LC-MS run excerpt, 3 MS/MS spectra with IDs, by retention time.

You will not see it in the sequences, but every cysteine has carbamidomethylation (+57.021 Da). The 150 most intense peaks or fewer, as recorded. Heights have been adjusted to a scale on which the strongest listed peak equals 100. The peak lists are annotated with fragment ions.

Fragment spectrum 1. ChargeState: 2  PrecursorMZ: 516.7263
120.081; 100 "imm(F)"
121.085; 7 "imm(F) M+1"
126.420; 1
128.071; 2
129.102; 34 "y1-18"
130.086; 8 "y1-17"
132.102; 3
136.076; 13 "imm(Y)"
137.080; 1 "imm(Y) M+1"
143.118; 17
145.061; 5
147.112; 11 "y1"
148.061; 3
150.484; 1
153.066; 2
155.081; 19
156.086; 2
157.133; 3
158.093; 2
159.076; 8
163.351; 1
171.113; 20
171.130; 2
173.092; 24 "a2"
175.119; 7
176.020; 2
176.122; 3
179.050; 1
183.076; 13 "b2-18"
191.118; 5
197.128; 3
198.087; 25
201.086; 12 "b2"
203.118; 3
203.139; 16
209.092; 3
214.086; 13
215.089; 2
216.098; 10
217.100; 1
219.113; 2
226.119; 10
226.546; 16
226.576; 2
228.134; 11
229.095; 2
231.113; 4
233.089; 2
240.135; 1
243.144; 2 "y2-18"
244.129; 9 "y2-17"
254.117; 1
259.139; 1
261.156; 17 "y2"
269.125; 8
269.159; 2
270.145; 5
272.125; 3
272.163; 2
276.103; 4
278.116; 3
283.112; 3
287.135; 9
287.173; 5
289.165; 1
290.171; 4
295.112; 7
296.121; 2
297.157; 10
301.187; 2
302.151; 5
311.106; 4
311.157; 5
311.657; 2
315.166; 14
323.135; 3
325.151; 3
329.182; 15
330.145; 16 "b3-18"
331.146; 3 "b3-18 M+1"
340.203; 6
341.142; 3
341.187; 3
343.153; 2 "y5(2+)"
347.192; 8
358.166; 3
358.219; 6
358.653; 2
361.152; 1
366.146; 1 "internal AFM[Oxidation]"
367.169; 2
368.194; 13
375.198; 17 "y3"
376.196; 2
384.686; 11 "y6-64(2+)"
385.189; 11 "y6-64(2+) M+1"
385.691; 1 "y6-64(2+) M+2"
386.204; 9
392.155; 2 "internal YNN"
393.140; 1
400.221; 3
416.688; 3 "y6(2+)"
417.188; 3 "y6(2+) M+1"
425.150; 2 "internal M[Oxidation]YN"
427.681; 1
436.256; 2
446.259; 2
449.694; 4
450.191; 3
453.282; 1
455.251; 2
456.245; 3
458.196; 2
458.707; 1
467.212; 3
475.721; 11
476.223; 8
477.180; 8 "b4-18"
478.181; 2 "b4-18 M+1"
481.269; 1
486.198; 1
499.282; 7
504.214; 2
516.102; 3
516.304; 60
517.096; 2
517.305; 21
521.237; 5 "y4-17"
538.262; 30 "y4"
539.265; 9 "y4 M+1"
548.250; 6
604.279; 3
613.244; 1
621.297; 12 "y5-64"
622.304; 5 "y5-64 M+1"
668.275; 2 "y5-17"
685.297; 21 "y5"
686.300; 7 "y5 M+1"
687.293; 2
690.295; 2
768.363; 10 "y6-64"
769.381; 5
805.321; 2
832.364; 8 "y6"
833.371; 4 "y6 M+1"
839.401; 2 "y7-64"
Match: EAFM[Oxidation]YNNK
Assignment confidence: very strong, 99%
Lower-ranked matches: nothing close
Modifications: oxidation on M4
Bond coverage: 6 of 7
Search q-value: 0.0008
Protein match: ABC-type sugar transport system, periplasmic component (Ferpe_0452, H9UAP9)
Protein's organism: Fervidobacterium pennivorans
Residues the ladder does not order: E1-A2

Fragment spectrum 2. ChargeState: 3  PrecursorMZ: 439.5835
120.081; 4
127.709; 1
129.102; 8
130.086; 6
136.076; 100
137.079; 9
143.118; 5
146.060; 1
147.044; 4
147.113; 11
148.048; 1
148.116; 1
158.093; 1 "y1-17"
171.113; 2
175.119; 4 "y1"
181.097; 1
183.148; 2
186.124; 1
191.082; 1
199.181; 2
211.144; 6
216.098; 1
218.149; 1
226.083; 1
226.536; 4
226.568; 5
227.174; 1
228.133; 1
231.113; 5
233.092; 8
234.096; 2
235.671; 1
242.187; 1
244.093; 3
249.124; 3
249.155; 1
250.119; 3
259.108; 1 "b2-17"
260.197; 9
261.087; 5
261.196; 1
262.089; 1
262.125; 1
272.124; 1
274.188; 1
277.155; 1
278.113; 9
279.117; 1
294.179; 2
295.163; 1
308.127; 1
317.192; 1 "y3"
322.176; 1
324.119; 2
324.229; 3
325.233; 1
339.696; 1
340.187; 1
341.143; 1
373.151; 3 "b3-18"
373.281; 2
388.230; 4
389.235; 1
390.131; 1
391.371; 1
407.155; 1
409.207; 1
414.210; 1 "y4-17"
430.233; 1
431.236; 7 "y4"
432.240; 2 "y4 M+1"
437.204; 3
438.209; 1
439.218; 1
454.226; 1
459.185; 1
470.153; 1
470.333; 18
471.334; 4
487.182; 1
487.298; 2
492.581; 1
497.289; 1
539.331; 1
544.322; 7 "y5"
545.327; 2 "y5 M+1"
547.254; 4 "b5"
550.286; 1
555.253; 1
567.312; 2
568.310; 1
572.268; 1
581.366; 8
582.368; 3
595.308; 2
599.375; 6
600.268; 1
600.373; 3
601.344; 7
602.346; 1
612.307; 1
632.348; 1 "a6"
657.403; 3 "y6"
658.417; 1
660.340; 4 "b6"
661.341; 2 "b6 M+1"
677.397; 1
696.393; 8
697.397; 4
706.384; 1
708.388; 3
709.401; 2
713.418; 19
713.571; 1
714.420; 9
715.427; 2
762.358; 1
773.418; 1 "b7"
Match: M[Oxidation]KDGVIIINAAR
Assignment confidence: strong, 90%
Lower-ranked matches: nothing close
Modifications: oxidation on M1
Bond coverage: 6 of 11
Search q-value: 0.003
Protein match: Phosphoglycerate dehydrogenase-like oxidoreductase (Ferpe_0341, H9UAD9)
Protein's organism: Fervidobacterium pennivorans
Residues the ladder does not order: M1-V5
Looks chimeric with: YNEPLLK [z=2] - y1 (147.113), y2 (260.197), b2 (278.113), y3 (373.281), b3 (407.155), y4 (470.333), y5 (599.375), y6 (713.418)

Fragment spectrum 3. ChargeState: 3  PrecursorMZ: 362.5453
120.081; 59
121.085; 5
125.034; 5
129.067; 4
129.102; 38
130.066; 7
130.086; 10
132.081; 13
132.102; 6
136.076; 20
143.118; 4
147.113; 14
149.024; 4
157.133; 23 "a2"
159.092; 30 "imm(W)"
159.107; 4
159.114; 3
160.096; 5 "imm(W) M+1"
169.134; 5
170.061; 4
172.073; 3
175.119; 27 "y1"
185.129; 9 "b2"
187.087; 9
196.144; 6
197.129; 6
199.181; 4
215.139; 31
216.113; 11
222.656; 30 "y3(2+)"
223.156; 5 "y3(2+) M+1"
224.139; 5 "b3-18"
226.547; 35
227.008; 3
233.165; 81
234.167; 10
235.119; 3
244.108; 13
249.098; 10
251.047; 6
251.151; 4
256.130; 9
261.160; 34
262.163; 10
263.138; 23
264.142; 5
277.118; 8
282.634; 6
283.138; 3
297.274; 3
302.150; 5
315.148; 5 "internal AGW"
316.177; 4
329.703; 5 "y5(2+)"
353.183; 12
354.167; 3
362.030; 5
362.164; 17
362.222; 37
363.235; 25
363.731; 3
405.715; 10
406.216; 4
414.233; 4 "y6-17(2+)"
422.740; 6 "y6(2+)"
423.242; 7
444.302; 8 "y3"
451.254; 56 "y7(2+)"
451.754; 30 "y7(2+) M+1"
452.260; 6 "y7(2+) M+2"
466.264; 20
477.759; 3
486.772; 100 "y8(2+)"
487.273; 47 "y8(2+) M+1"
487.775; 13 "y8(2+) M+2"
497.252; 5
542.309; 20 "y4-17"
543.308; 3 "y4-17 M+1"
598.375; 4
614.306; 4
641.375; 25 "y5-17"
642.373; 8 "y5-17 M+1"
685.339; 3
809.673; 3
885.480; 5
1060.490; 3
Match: LAGWVDRIR
Assignment confidence: very strong, 99%
Lower-ranked matches: nothing close
Modifications: none
Bond coverage: 6 of 8
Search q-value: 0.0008
Protein match: Aspartate--tRNA ligase (aspS, H9UEJ4)
Protein's organism: Fervidobacterium pennivorans
Residues the ladder does not order: V5-D6, R7-I8

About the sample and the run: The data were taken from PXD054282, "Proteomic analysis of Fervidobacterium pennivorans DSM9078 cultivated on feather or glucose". This one is from Fervidobacterium pennivorans DSM 9078. Conditions of this sample: strain: DSM 9078; genome: CP003260. Enzyme used for proteolysis: trypsin. Acquired on Orbitrap Exploris 480.